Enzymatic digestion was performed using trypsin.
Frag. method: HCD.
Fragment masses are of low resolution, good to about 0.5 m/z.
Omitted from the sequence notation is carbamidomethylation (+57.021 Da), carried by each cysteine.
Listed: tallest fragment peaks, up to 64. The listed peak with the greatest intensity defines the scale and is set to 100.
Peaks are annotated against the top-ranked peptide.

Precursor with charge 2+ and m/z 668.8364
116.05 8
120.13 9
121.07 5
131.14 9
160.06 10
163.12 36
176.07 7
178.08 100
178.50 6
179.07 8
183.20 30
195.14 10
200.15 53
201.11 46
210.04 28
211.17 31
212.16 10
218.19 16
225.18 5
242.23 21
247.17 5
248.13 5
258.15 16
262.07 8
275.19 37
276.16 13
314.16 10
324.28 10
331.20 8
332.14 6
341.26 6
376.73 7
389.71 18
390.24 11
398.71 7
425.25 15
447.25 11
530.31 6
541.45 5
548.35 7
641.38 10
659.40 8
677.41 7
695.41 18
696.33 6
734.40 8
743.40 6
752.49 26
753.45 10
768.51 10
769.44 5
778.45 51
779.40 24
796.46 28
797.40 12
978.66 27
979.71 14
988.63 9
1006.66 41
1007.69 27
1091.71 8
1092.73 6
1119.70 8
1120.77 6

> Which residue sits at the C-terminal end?
Alanine (A)

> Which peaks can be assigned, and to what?
- y2+, 218.19
- y3+, 331.20
- y5+, 541.45
- b2+, 275.19
- b5+, 548.35
- b6+, 695.41
- b7+, 796.46
- b8++, 447.25
- b9+, 1006.66
- b10+, 1119.70
- y2-H2O+, 200.15
- b2-NH3+, 258.15
- b3-H2O+, 314.16
- b5-H2O+, 530.31
- b6-H2O+, 677.41
- b7-H2O+, 778.45
- a2+, 247.17
- a10+, 1091.71
- y9-NH3+ or b9-H2O+, 988.63
- F immonium, 120.13
- b6+ 13C, 696.33
- b7-H2O+ 13C, 779.40
- b7+ 13C, 797.40
- b9+ 13C, 1007.69
- b10+ 13C, 1120.77

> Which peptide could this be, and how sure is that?
* HHGSEFTPLLQA (99%)

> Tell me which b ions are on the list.
b2, b5, b6, b7, b8, b9 and b10.

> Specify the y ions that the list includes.
y2, y3 and y5.

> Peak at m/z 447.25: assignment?
Ion: b8++. m/z: 447.25. Corresponds to the first 8 residues (HHGSEFTP), charge 2+.